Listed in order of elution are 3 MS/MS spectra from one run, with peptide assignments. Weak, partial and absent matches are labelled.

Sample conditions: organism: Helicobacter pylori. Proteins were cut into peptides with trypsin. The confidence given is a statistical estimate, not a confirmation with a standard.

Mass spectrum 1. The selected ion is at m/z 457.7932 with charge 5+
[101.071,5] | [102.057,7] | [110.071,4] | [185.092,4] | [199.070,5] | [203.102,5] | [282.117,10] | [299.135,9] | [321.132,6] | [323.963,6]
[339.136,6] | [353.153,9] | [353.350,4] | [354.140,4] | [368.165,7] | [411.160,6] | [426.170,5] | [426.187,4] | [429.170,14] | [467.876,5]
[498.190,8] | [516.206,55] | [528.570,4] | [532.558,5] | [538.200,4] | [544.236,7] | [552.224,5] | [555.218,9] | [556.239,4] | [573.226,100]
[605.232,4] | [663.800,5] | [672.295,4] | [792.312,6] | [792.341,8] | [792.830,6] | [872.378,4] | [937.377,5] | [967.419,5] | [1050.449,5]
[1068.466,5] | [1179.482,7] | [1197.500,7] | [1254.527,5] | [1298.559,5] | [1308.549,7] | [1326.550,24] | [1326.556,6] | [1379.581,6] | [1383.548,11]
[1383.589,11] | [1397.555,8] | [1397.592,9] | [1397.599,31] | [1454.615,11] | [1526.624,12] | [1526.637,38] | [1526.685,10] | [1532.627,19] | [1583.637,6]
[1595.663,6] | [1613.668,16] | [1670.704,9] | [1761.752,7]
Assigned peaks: {"y3 +H(cam)SE": 429.170, "y4 +S": 516.206, "y5 +G": 573.226, "y6 +V": 672.295, "b3 +TEH": 368.165, "b8": 967.419, "b9 +T": 1068.466, "b10 +E": 1197.500, "b11 +E": 1326.550, "b12 +A": 1397.592, "b13 +E": 1526.624, "b14 +S": 1613.668, "y3-H2O": 411.160, "y4-H2O": 498.190, "y5-H2O": 555.218, "b9-H2O": 1050.449, "b10-H2O": 1179.482, "b11-H2O": 1308.549, "b12-H2O": 1379.581, "b14-H2O": 1595.663, "a2": 203.102, "a11": 1298.559, "int(SH(cam))": 282.117, "int(GSH(cam)S)": 426.170, "imm E": 102.057, "imm H": 110.071}
Plausible peptides:
* TEHTHSHHTEEAESVGSH(cam)SE, 60%
* TEHTHSHHTEEAESVGSHSE(cam), 15%
* something else, 25%
Same sequence; the site is what is uncertain.

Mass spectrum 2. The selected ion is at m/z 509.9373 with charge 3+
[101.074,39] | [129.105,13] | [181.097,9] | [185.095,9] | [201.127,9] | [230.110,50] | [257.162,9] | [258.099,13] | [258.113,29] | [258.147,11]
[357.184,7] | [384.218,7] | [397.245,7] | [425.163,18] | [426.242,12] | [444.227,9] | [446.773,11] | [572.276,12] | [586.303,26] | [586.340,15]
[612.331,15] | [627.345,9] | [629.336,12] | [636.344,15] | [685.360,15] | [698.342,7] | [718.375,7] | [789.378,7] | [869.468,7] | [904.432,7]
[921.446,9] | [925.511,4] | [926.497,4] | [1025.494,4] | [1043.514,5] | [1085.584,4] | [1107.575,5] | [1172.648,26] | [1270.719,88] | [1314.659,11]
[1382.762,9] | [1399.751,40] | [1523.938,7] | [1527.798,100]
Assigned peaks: {"y5": 629.336, "y11++": 586.303, "y12 +V": 1270.719, "y13 +E": 1399.751, "b2 +(cam)-AE": 258.113, "b3 +V": 357.184, "b4 +S": 444.227, "b12++": 627.345, "y1-H2O": 129.105, "y2-H2O": 257.162, "y2-NH3": 258.147, "y5-NH3": 612.331, "y13-NH3": 1382.762, "a1": 101.074, "a2": 230.110}
Plausible peptides:
* (cam)-AEVSGGGRKPWAQK, 35%
* something else, 65%

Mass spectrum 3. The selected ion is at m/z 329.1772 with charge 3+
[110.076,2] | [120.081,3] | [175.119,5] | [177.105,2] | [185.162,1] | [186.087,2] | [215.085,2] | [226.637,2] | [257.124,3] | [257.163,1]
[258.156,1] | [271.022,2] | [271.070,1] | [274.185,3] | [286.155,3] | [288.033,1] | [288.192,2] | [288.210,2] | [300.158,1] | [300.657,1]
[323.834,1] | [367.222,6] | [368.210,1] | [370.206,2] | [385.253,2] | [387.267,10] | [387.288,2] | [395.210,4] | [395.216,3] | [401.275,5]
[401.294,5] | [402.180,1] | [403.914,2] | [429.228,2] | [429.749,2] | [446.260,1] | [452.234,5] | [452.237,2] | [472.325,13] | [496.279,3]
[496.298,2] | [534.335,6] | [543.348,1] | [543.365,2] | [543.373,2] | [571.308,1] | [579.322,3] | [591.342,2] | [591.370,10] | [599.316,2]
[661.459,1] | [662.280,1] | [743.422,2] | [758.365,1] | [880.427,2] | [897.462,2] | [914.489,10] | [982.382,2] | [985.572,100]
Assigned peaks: {"y1 +R": 175.119, "y2 +L": 288.210, "y3 +P": 385.253, "y7": 897.462, "y7-NH3": 880.427}
Plausible peptides:
* SYYVSPLR with an M+1 precursor, 70%
* something else, 30%